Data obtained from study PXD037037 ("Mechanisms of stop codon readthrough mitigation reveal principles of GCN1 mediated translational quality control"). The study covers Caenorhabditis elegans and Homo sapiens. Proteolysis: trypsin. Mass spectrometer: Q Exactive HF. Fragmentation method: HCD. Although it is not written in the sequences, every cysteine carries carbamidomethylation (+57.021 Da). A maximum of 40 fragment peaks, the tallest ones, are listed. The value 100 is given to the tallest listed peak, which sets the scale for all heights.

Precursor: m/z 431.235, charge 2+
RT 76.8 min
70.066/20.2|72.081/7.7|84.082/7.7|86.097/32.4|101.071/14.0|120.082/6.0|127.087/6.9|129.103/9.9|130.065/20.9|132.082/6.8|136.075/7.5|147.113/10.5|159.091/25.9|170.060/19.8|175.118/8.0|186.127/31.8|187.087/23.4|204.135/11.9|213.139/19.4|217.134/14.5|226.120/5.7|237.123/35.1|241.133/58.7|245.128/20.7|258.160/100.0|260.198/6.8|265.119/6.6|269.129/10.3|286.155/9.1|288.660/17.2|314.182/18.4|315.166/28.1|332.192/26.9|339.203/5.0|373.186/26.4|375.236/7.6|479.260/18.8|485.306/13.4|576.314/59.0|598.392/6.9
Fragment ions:
70.066  Imm-P
72.081  Imm-V
84.082  Imm-K-NH3
101.071  Imm-Q
120.082  Imm-F
129.103  y1-H2O
147.113  y1
159.091  Imm-W
204.135  y2
217.134  int. PF-CO
245.128  int. PF
258.160  a2
286.155  b2
288.660  y5++
314.182  y3-H2O
315.166  y3-NH3
332.192  y3
373.186  int. PFQ
479.260  y4
576.314  y5
Assignment: WVPFQGK, almost certain
Share of listed intensity explained: 58%
Source protein: Dolichyl-diphosphooligosaccharide--protein glycosyltransferase 48 kDa subunit (ostb-1, P45971)
Residues: 323-329
Protein's organism: Caenorhabditis elegans
Observed mass: 860.455 Da